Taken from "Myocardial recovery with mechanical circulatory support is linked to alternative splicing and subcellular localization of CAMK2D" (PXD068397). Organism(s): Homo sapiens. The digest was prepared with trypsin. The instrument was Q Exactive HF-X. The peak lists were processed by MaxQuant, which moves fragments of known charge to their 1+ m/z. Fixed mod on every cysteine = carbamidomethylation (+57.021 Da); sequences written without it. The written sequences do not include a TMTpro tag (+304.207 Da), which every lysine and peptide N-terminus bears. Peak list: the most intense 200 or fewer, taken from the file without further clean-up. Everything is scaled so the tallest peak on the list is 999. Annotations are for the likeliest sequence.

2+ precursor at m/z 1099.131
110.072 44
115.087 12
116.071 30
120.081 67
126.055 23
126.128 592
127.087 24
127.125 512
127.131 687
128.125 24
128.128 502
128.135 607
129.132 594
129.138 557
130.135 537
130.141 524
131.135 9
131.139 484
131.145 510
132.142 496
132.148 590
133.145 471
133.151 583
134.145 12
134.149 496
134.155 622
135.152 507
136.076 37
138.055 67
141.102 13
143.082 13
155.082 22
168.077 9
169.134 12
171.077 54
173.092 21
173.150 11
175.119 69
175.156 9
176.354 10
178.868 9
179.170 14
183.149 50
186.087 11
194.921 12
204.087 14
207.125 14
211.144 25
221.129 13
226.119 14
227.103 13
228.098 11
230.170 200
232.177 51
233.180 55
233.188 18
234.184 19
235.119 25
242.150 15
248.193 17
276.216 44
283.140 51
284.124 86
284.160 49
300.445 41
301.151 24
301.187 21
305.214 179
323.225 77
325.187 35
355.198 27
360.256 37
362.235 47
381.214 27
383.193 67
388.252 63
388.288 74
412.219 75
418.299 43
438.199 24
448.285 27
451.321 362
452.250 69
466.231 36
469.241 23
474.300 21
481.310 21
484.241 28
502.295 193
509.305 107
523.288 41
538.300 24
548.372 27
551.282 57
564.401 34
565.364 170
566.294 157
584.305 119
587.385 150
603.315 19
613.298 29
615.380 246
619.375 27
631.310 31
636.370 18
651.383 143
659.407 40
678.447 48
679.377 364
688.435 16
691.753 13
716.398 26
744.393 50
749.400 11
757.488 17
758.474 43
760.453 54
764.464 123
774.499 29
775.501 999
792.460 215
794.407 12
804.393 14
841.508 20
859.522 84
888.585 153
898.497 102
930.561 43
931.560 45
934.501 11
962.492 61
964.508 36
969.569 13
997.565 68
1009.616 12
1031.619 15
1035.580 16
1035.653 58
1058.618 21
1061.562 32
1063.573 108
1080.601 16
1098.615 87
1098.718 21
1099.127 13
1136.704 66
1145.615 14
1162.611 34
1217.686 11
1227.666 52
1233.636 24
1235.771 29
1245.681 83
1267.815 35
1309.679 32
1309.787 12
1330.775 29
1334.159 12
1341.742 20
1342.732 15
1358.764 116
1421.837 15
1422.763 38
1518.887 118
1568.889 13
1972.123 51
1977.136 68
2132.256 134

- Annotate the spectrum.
  451.321 → y1
565.364 → y2
678.447 → y3
775.501 → y4
888.585 → y5
1035.653 → y6
1136.704 → y7
1235.771 → y8
1421.837 → y10
1518.887 → y11
452.250 → b1
566.294 → b2
679.377 → b3
962.492 → b6
1061.562 → b7
1162.611 → b8
1309.679 → b9
1422.763 → b10
757.488 → y4-H2O
758.474 → y4-NH3
502.295 → b2-CH4SO
615.380 → b3-CH4SO
898.497 → b6-CH4SO
997.565 → b7-CH4SO
1098.615 → b8-CH4SO
1245.681 → b9-CH4SO
1358.764 → b10-CH4SO
538.300 → a2
651.383 → a3
934.501 → a6
1099.127 → precursor^2
284.124 → internal PGE
325.187 → internal NLP
383.193 → internal PGEV
484.241 → internal PGEVT
631.310 → internal PGEVTF
120.081 → Imm-F
305.214 → cleaved tag
126.128 → reporter ion
127.125 → reporter ion
127.131 → reporter ion
128.125 → reporter ion
128.128 → reporter ion
128.135 → reporter ion
129.132 → reporter ion
129.138 → reporter ion
130.135 → reporter ion
130.141 → reporter ion
131.135 → reporter ion
131.139 → reporter ion
131.145 → reporter ion
132.142 → reporter ion
132.148 → reporter ion
133.145 → reporter ion
133.151 → reporter ion
134.145 → reporter ion
134.149 → reporter ion
134.155 → reporter ion
135.152 → reporter ion

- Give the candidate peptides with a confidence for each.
  M[Oxidation]NLPGEVTFLPLNK
Certainty: 99%